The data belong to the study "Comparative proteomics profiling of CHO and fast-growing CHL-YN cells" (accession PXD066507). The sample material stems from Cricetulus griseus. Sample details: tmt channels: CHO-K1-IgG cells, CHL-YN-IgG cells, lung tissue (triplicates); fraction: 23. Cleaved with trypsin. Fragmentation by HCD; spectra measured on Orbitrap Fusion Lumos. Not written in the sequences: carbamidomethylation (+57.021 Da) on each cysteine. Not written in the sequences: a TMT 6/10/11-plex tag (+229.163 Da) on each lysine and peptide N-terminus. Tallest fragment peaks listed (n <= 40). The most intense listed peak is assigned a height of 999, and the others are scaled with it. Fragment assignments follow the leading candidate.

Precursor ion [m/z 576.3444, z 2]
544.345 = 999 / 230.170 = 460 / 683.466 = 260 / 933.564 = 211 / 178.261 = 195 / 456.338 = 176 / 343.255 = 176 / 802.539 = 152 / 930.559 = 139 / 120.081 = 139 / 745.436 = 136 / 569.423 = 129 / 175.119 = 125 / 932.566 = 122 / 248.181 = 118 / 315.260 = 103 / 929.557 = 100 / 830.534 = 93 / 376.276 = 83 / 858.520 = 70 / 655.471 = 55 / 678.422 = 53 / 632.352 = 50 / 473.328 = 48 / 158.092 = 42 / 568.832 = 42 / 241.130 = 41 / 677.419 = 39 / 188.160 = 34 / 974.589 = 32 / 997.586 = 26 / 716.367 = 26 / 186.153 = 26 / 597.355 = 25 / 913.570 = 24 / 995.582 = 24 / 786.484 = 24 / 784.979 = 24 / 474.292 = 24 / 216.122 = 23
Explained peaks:
120.081  immonium F
158.092  y1-NH3
175.119  y1
230.170  cleaved tag
315.260  a1
343.255  b1
456.338  b2
544.345  p-CH4SO++
569.423  b3
632.352  y5-CH4SO
655.471  a4
683.466  b4
745.436  y6-CH4SO
802.539  a5
830.534  b5
913.570  b6-CH4SO
Proposed peptide: IILNFM(+15.99)R (high, 98%)
PTMs: oxidation on M6; Elemental formula: C50[13C]4H91N12[15N]O12S; Precursor mass error: +0.6 ppm; Intensity explained: 67%; Bond coverage: 6 of 6; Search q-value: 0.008; Observed mass: 1150.674 Da